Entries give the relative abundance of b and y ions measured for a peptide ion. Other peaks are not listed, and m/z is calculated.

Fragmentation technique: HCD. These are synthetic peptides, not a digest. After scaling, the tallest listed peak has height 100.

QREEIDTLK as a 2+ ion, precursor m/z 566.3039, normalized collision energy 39
147.113:61% [y1]
260.197:17% [y2]
272.130:2% [b4++]
285.167:7% [b2]
361.245:13% [y3]
386.185:5% [b6++]
414.210:5% [b3]
436.709:3% [b7++]
476.271:4% [y4]
543.252:31% [b4]
589.356:2% [y5]
656.336:14% [b5]
771.363:100% [b6]
847.441:2% [y7]
872.411:31% [b7]
985.495:7% [b8]

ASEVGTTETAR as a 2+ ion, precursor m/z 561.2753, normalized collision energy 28
159.076:12% [b2]
175.119:7% [y1]
246.156:4% [y2]
288.119:25% [b3]
347.204:5% [y3]
387.187:5% [b4]
476.246:8% [y4]
482.241:5% [y9++]
545.257:5% [b6]
577.294:11% [y5]
678.342:18% [y6]
735.363:100% [y7]
834.432:42% [y8]
963.474:6% [y9]

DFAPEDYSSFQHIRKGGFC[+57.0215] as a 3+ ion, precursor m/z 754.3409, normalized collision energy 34
179.048:27% [y1]
263.103:100% [b2]
326.117:6% [y2]
334.140:13% [b3]
440.160:2% [y4]
487.753:4% [y8++]
551.782:2% [y9++]
568.255:9% [y5]
625.317:4% [y10++]
668.833:8% [y11++]
712.349:17% [y12++]
724.356:19% [y6]
793.880:24% [y13++]
837.440:11% [y7]
851.394:30% [y14++]
915.915:24% [y15++]
964.441:40% [y16++]
974.499:13% [y8]
999.960:7% [y17++]
1102.557:5% [y9]
1249.626:2% [y10]